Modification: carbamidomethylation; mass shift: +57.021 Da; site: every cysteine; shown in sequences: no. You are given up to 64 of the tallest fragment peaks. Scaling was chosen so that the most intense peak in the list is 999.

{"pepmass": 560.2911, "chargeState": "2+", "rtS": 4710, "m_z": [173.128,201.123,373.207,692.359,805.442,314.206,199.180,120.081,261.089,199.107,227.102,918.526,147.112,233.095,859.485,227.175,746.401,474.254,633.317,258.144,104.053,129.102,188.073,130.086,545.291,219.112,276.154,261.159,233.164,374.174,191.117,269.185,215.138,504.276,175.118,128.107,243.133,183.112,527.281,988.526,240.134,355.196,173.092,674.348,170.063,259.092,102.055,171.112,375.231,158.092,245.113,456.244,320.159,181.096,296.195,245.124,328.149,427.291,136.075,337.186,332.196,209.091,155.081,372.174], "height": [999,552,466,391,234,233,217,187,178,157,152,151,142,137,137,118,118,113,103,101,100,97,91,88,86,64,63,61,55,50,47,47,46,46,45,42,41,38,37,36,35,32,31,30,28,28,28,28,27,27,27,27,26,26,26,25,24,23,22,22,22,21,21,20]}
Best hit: MELLEELSR 99%
Modified residues: none; Elemental formula: C47H82N12O17S; Bond coverage: 7 of 8; Neutral mass: 1118.568 Da; Order taken from the database: L7-S8
Peak annotations:
ion	m/z
imm E	102.055
imm M	104.053
y1-NH3	158.092
y1	175.118
a2	233.095
y2-NH3	245.124
b2	261.089
b3	374.174
y3	375.231
y4	504.276
y5	633.317
y6	746.401
y7	859.485
y8	988.526
Likely also present: SLLIFATPEK (2+, m/z 559.83): y1 147.112, b2 201.123, y2 276.154, b3 314.206, y3 373.207, b4 427.291, y4 474.254, y5 545.291, y6 692.359, y7 805.442, y8 918.526

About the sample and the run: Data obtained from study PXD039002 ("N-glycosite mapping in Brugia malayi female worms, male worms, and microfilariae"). The biological material was derived from Brugia malayi. Recorded for this sample: material: microfilariae; time: microfilariae; treatment: PNGase F deglycosylation in 18O water; extract: total tryptic peptides (no enrichment). The proteins underwent trypsin digestion. The instrument was Q Exactive, and the fragmentation method was HCD.